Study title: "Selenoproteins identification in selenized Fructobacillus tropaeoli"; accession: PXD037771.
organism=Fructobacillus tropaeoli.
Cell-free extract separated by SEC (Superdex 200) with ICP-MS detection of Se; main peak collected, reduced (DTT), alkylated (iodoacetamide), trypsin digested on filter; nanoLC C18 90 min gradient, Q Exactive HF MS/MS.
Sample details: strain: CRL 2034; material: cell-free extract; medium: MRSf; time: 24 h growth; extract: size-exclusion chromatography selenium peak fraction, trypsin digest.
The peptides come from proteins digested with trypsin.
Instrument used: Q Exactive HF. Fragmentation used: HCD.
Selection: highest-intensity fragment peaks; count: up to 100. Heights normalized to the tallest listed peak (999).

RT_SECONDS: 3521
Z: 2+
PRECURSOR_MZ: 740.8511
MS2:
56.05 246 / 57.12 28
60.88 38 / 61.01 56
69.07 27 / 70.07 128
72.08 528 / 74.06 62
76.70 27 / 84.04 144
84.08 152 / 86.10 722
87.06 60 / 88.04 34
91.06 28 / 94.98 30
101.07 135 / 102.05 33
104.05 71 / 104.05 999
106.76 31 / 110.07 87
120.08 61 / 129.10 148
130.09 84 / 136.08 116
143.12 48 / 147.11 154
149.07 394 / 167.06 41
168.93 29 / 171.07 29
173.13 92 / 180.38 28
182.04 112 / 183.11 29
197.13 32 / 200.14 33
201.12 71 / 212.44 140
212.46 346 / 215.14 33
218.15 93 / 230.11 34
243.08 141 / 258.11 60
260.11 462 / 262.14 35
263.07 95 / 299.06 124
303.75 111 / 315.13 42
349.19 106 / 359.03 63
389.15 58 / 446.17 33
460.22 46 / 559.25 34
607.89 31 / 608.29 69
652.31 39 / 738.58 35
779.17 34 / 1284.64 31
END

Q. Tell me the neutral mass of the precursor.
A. M = (m/z − 1.00728) × 2 = 1479.688 Da.

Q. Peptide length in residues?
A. Peptide length = 13 residues.

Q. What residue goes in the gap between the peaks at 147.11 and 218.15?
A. Observed difference: 71.04. Matching residue: alanine (A). Residue mass: 71.04.

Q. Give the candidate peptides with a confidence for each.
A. MQEGINSLMQMAK
Match confidence: 0.99

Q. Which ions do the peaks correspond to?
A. 84.04 = imm(E-H2O); 84.08 = imm(K-NH3); 86.10 = imm(L/I); 87.06 = imm(N); 101.07 = imm(Q); 102.05 = imm(E); 104.05 = imm(M); 129.10 = y1-H2O; 130.09 = y1-NH3; 147.11 = y1; 200.14 = y2-H2O; 201.12 = y2-NH3; 218.15 = y2; 230.11 = internal QE-CO; 243.08 = b2-NH3; 258.11 = internal QE; 260.11 = b2; 315.13 = internal QEG; 349.19 = y3; 389.15 = b3; 446.17 = b4; 460.22 = y4-NH3; 559.25 = b5; 608.29 = y5